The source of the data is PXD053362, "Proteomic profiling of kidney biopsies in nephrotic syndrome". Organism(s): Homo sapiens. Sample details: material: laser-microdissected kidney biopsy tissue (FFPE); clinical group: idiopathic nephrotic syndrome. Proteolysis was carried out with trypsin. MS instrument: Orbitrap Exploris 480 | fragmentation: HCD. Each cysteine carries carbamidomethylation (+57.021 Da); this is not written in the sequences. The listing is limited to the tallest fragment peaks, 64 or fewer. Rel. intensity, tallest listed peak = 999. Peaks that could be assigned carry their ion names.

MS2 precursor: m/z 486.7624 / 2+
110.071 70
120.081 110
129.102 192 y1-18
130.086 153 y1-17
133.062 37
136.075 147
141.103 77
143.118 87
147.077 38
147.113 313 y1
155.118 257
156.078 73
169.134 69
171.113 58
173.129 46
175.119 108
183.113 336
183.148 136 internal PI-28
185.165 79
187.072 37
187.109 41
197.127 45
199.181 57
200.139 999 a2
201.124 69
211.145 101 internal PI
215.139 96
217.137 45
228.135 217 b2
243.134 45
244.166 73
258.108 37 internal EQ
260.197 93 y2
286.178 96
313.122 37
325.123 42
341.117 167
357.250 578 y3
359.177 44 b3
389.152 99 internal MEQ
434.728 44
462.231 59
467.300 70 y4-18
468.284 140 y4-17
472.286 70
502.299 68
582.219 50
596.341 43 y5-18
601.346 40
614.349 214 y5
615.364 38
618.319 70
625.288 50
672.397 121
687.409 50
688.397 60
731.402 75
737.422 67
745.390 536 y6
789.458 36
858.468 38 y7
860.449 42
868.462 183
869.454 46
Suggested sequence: NLMEQPIK, probability 0.99
Modifications: none | Elemental formula: C42H73N11O13S | Calculated monoisotopic mass: 971.5110 Da | Explained intensity: 53% | Measured neutral mass: 971.510 Da | Cleavage: one end was not made by the enzyme | Residues whose order the peaks leave open: E4-Q5